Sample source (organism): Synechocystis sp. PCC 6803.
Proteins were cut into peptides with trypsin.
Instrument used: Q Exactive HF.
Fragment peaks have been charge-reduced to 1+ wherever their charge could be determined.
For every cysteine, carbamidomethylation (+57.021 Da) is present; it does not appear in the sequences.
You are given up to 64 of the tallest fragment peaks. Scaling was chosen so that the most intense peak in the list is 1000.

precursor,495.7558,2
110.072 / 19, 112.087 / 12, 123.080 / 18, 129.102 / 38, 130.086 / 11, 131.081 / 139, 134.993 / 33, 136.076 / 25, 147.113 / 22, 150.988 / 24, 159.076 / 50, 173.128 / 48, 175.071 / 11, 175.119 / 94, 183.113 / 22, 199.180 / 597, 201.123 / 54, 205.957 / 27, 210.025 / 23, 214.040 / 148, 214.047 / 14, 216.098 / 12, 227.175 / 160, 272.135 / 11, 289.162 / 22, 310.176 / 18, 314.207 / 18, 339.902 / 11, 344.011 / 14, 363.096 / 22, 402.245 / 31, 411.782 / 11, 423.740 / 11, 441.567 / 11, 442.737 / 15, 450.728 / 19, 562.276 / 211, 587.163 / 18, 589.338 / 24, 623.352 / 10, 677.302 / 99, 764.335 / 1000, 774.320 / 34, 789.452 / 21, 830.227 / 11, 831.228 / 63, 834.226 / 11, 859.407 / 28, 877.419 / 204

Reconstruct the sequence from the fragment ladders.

The precursor m/z of 495.7558 at charge 2+ translates to a neutral mass of 989.497 Da.

The y series goes from the C-terminus, and its starting value is water plus a proton (19.018):
y1 175.119: +156.101 = R
y2 289.162: +114.043 = N
y3 402.245: +113.083 = L/I
y4 562.276: +160.031 = C(+57.02)
y5 677.302: +115.026 = D
y6 764.335: +87.033 = S
y7 877.419: +113.084 = L/I
What remains between the final y ion and the whole peptide (MH+)? 113.09 = L/I

b ions: N-terminus first, starting mass one proton (1.007):
b2 227.175: +226.168 = tentatively L/I + L/I
b3 314.207: +87.032 = S

The match is ILSDCLNR (calculated mass 989.496 Da). Caveat: nothing in these steps tells L from I.

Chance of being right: 99%
Matched peaks: 175.119 -> y1, 289.162 -> y2, 402.245 -> y3, 562.276 -> y4, 677.302 -> y5, 764.335 -> y6, 877.419 -> y7, 227.175 -> b2, 314.207 -> b3, 272.135 -> y2-17, 859.407 -> y7-18, 199.180 -> a2, 173.128 -> int LS-28, 183.113 -> int LS-18, 201.123 -> int LS, 363.096 -> int SDC, 112.087 -> immonium R-17